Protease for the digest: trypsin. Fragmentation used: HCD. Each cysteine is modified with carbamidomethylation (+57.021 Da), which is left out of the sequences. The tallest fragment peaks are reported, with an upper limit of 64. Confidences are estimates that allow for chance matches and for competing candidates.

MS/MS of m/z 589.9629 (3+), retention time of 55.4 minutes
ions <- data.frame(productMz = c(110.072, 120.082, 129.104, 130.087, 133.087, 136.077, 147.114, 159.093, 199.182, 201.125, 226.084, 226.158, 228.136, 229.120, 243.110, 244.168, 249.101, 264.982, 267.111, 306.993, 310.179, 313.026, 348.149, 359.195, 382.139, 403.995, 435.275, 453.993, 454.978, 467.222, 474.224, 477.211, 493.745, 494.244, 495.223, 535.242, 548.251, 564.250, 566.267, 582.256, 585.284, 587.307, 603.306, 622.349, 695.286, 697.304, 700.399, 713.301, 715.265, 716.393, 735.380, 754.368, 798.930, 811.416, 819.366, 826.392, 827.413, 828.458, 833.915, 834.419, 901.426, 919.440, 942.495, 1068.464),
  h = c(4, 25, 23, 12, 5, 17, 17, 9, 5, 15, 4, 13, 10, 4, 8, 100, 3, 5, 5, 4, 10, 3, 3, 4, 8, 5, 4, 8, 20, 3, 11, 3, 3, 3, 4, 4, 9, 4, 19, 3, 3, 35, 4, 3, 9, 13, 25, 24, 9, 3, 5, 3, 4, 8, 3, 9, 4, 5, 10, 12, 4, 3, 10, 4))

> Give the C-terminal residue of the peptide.
Lysine, symbol K.

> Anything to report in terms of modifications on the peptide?
Yes, the following: oxidation on M6.

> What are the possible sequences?
EHDLAM[+15.9949]INQLLDDPK - 0.99

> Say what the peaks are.
y2 244.168 | y5 587.307 | y6 700.399 | b6 713.301 | y1-H2O 129.104 | b5 566.267 | y1 147.114 | int(DL-CO) 201.125 | y2-H2O 226.158 | y1-NH3 130.087 | y4 474.224 | y8 942.495 | int(IN) 228.136 | b5-H2O 548.251 | b7 826.392 | b6-H2O 695.286 | b3 382.139 | int(NQ) 243.110 | y7-NH3 811.416 | b2 267.111 | y7 828.458 | y3 359.195 | b4 495.223 | H immonium 110.072 | int(DL) 229.120 | b2-H2O 249.101 | b4-H2O 477.211 | b6-H2O++ 348.149

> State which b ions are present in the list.
b2, b3, b4, b5, b6 and b7.

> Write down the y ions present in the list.
y1, y2, y3, y4, y5, y6, y7 and y8.

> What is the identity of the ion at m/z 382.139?
At m/z 382.139 the ion is b3, which denotes the first 3 residues (EHD), charge 1+.